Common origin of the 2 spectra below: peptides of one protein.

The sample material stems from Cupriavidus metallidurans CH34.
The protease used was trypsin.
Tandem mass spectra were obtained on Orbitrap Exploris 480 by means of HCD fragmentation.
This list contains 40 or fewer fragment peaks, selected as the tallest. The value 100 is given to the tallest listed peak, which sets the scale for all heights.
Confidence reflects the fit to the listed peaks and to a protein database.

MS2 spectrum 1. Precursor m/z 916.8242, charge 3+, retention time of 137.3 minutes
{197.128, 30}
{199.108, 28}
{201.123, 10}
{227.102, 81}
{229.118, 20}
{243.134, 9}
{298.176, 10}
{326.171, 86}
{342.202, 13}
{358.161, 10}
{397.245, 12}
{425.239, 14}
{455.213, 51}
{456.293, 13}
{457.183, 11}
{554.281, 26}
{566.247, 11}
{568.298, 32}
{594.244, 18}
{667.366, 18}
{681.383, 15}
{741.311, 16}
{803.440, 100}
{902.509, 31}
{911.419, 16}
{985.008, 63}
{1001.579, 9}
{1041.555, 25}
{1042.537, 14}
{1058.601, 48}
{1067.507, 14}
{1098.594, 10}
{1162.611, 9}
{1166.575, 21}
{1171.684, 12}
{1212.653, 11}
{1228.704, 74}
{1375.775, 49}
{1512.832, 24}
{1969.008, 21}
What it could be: {"VPEVEILPAC[+57.0215]QHFGLGVVPYSPIAR": 0.99}
Ion assignments: b2 at 197.128 | int. PE-CO at 199.108 | int. EV-CO at 201.123 | int. PE at 227.102 | int. EV at 229.118 | int. EI at 243.134 | a3 at 298.176 | b3 at 326.171 | int. VEI at 342.202 | int. EVE at 358.161 | a4 at 397.245 | b4 at 425.239 | int. PEVE at 455.213 | y4 at 456.293 | int. PAC[+57.0215]Q at 457.183 | b5 at 554.281 | int. PEVEI at 568.298 | int. PAC[+57.0215]QH at 594.244 | b6 at 667.366 | int. PEVEIL at 681.383 | int. PAC[+57.0215]QHF at 741.311 | y7 at 803.440 | y8 at 902.509 | y18++ at 985.008 | y9 at 1001.579 | y19++ at 1041.555 | y10 at 1058.601 | y21++ at 1162.611 | y11 at 1171.684 | y12 at 1228.704 | y13 at 1375.775 | y14 at 1512.832 | y18 at 1969.008

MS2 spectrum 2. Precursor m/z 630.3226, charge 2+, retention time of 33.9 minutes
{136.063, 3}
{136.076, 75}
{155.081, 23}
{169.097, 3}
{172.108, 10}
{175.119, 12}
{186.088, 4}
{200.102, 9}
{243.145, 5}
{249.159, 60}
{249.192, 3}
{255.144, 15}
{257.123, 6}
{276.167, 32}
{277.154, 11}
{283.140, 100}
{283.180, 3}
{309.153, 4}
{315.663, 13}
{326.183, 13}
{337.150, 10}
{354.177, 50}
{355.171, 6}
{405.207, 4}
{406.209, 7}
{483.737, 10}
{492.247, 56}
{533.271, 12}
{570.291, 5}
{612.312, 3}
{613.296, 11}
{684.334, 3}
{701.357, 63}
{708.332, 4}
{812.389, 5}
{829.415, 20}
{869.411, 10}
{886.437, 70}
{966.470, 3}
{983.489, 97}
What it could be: {"YLPGQAPGAETR": 0.99}
Ion assignments: imm Y at 136.076 | int. PG at 155.081 | int. AP at 169.097 | int. QA-CO at 172.108 | y1 at 175.119 | int. GQ at 186.088 | int. QA at 200.102 | a2 at 249.159 | int. GQA at 257.123 | y2 at 276.167 | b2 at 277.154 | int. PGQ at 283.140 | y6++ at 315.663 | int. PGQA at 354.177 | y3 at 405.207 | y8-H2O++ at 406.209 | y10-NH3++ at 483.737 | y10++ at 492.247 | y5 at 533.271 | b6-H2O at 612.312 | b6-NH3 at 613.296 | y7-NH3 at 684.334 | y7 at 701.357 | y8-NH3 at 812.389 | y8 at 829.415 | y9-NH3 at 869.411 | y9 at 886.437 | b10-H2O at 966.470 | y10 at 983.489

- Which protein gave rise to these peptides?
  Aldo/keto oxidoreductase, NADP-binding (mocA, Q1LAP0).

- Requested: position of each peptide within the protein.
  VPEVEILPACQHFGLGVVPYSPIAR (189-213), YLPGQAPGAETR (220-231).

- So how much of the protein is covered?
  37 of 341 amino acid residues (11%).